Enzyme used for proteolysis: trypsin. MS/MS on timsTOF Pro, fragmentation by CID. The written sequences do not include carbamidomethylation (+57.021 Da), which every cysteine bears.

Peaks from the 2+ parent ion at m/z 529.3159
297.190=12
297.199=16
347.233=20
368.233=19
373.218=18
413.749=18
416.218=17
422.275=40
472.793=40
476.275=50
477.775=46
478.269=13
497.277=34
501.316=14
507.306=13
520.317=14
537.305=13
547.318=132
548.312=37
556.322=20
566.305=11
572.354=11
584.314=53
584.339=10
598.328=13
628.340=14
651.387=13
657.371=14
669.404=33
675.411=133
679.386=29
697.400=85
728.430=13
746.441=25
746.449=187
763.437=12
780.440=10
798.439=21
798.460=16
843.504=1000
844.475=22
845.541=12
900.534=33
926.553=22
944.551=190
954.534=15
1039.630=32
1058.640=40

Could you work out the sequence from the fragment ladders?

The precursor at m/z 529.3159 with charge 2+ has a neutral mass of 1056.617 Da.

y series, read from the C-terminus, starting from water plus a proton (19.018):
y(n) 347.233: +328.215 = residues not identified by this step
y(n) 476.275: +129.042 = E
y(n) 547.318: +71.043 = A
y(n) 675.411: +128.093 = K
y(n) 746.441: +71.030 = A
y(n) 843.504: +97.063 = P
y(n) 944.551: +101.047 = T
Remaining mass between the last y ion and MH+: 113.07 = L/I

Partial sequence: LTPAKAE(328.215 Da). L = Leu or Ile.

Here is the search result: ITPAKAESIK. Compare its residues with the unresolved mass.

SIK weighs 328.211, for the gap of 328.215.
Total: 1056.618 Da calculated, 1056.617 Da from the precursor.

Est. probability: 0.99
Ion assignments:
843.504: y8
944.551: y9
675.411: y6
547.318: y5
584.314: internal-PAKAES
476.275: y4
497.277: internal-PAKAE
746.441: y7
926.553: y9-H2O
798.439: b8
347.233: y3
368.233: internal-PAKA
416.218: internal-KAES
520.317: prec-H2O++
728.430: y7-H2O
780.440: b8-H2O